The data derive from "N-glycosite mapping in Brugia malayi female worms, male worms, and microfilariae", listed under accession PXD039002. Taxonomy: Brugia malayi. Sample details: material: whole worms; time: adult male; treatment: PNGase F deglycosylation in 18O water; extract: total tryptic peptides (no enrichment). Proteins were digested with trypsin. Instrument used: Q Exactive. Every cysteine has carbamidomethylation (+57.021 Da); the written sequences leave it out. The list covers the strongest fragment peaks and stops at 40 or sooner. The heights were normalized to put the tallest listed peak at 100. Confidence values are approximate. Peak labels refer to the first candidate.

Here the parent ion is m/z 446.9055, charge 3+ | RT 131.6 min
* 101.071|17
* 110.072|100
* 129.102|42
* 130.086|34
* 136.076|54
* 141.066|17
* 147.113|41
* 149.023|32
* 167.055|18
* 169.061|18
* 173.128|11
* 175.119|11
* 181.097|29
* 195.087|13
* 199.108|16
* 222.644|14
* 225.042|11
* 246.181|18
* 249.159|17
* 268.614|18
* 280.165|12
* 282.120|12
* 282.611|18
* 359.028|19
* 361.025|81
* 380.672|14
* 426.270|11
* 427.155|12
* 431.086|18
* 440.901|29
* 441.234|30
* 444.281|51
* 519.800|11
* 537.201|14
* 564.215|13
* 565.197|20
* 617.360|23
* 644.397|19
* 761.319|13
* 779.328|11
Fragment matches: 147.113 = y1, 246.181 = y2, 444.281 = y4, 222.644 = y4^2+, 644.397 = y6, 519.800 = y10^2+, 129.102 = y1-18, 130.086 = y1-17, 426.270 = y4-18, 169.061 = b2-17, 427.155 = b5-18, 564.215 = b6-18, 565.197 = b6-17, 282.611 = b6-18^2+, 779.328 = b8-17, 101.071 = a1, 440.901 = p-18^3+, 181.097 = int(PT-18), 195.087 = int(GH), 199.108 = int(PT), 282.120 = int(SGH), 110.072 = imm. H, 441.234 = p-18^3+ isotope
Proposed peptides: {"QGDSGHITVPTVK": "probable, 90%"}
Mods: none | Monoisotopic mass: 1337.6939 Da | Intensity explained: 60% | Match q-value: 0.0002 | Protein: Ribokinase (Bm18203, A0A5S6PFE9) | Species: Brugia malayi